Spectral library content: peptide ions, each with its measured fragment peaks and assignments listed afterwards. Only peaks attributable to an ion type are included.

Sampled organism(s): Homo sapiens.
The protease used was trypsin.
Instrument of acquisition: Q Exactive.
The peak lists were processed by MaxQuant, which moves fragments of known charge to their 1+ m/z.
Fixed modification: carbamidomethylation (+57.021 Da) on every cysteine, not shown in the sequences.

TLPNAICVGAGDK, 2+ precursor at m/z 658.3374
[129.103, 37] <y1-H2O+>, [130.087, 17] <y1-NH3+>, [147.114, 29] <y1+>, [158.094, 8] <internal NA-CO>, [184.110, 10] <internal PN-CO>, [186.089, 8] <internal NA>, [187.146, 100] <a2+>, [197.130, 10] <b2-H2O+>, [212.105, 62] <internal PN>, [215.141, 16] <b2+>,
[262.142, 11] <y2+>, [283.142, 61] <internal PNA>, [299.172, 9] <internal NAI>, [319.165, 15] <y3+>, [390.204, 12] <y4+>, [396.227, 9] <internal LPNA>, [426.236, 7] <b4+>, [447.223, 60] <y5+>, [546.293, 27] <y6+>, [706.323, 81] <y7+>,
[819.412, 38] <y8+>, [890.446, 38] <y9+>, [1004.489, 38] <y10+>, [1101.542, 34] <y11+>
Confidence: 0.99